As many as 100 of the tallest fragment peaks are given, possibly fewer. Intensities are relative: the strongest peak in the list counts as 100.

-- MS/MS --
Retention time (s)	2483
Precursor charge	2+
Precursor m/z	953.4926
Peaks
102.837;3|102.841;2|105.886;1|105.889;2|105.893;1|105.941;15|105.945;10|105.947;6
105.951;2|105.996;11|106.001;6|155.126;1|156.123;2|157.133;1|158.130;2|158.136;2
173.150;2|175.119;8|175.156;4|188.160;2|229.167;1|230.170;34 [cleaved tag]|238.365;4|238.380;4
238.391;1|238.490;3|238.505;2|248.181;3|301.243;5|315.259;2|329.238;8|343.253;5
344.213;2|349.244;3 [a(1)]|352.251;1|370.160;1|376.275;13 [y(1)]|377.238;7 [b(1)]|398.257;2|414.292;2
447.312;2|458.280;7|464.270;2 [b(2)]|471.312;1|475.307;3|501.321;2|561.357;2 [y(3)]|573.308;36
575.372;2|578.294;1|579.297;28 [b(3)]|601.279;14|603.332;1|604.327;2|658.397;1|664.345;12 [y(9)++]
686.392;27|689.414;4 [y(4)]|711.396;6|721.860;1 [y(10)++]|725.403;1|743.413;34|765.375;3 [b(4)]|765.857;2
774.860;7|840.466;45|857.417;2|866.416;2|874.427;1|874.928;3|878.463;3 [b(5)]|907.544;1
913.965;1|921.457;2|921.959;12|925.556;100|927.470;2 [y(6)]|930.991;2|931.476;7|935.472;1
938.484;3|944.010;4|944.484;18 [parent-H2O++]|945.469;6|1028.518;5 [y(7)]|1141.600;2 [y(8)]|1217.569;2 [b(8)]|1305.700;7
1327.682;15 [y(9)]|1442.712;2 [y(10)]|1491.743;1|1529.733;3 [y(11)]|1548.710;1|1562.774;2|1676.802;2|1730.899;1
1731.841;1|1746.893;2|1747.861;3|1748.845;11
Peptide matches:
1. [TMT6plex]-FSDWITSEQGQK[TMT6plex] with a sodium ion in place of a proton (+21.982 Da); the site is not settled: fairly high
Observed mass: 1904.971 Da

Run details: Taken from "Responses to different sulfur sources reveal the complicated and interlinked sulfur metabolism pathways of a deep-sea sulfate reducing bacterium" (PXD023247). Organism: Oceanidesulfovibrio marinus. Cells lysed by sonication in 8 M urea; reduced, alkylated, trypsin digested; TMT labelled, pooled; high-pH reverse-phase fractionation; nanoLC-MS/MS on Q Exactive Plus, NSI positive mode, data-dependent acquisition. Sample details: run type: fraction series; strain: CS1; material: cells. The digesting enzyme was trypsin. The instrument was Q Exactive Plus, and the fragmentation method was HCD.